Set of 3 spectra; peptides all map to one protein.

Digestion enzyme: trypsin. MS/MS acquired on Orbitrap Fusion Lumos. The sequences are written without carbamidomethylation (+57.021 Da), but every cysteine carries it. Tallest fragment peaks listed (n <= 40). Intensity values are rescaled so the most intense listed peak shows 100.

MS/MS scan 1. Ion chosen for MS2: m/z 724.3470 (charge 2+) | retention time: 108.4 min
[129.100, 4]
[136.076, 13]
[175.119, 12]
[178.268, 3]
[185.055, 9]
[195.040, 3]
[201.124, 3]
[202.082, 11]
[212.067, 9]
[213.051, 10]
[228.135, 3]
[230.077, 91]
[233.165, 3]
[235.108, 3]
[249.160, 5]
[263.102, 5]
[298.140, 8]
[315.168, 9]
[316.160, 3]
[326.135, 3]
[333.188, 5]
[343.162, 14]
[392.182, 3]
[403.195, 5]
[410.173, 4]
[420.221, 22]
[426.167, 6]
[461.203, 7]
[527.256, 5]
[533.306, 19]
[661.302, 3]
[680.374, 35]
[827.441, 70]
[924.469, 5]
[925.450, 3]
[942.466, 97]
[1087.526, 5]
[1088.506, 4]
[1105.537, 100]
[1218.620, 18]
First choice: DNLYDFFISSAR - 0.99
Matched peaks:
175.119  y1
333.188  y3
420.221  y4
533.306  y5
680.374  y6
827.441  y7
942.466  y8
1105.537  y9
1218.620  y10
230.077  b2
343.162  b3
316.160  y3-NH3
403.195  y4-NH3
924.469  y8-H2O
925.450  y8-NH3
1087.526  y9-H2O
1088.506  y9-NH3
212.067  b2-H2O
213.051  b2-NH3
326.135  b3-NH3
202.082  a2
315.168  a3
201.124  internal IS
228.135  internal NL
235.108  internal DF-CO
263.102  internal DF
392.182  internal LYD
410.173  internal DFF
426.167  internal YDF
136.076  imm(Y)

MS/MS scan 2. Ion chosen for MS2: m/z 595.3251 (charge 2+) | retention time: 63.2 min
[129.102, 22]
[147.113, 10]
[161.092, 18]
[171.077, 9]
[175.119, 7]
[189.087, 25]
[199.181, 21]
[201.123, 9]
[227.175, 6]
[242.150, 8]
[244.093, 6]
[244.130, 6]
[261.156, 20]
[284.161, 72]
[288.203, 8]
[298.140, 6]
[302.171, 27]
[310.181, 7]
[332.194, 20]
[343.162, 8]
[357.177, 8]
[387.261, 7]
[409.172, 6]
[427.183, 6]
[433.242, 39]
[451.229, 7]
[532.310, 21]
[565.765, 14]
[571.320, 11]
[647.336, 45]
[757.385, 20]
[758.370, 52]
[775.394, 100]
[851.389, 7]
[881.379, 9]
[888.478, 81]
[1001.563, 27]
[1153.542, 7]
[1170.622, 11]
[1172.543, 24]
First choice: TSLIQDVTANK - 0.99
Matched peaks:
147.113  y1
261.156  y2
332.194  y3
433.242  y4
532.310  y5
647.336  y6
775.394  y7
888.478  y8
1001.563  y9
189.087  b2
302.171  b3
129.102  y1-H2O
244.130  y2-NH3
757.385  y7-H2O
758.370  y7-NH3
171.077  b2-H2O
284.161  b3-H2O
161.092  a2
199.181  internal LI-CO
201.123  internal SL
227.175  internal LI
242.150  internal IQ
244.093  internal QD
343.162  internal QDV
357.177  internal IQD

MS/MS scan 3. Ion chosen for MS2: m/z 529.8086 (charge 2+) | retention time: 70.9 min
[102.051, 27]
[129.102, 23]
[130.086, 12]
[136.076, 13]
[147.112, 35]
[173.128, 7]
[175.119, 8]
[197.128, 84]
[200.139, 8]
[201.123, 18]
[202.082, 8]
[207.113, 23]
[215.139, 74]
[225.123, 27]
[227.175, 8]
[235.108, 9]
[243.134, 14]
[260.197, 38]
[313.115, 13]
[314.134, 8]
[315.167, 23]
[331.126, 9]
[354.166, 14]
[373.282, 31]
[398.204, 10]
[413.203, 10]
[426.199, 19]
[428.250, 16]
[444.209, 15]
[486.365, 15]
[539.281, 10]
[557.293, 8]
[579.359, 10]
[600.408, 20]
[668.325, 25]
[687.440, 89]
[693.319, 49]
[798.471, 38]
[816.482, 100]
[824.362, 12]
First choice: ELESNLLLK - 0.99
Matched peaks:
147.112  y1
260.197  y2
373.282  y3
486.365  y4
600.408  y5
687.440  y6
816.482  y7
243.134  b2
129.102  y1-H2O
130.086  y1-NH3
798.471  y7-H2O
225.123  b2-H2O
354.166  b3-H2O
668.325  b6-H2O
215.139  a2
202.082  internal SN
227.175  internal LL
313.115  internal ESN-H2O
315.167  internal SNL
331.126  internal ESN
428.250  internal SNLL
444.209  internal LESN

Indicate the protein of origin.
Uncharacterized protein (g.40565, A0A1B6EX97, Cuerna arida).

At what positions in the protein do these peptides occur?
DNLYDFFISSAR (114-125), TSLIQDVTANK (790-800), ELESNLLLK (805-813).

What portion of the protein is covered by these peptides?
32 of 1229 residues covered (3%).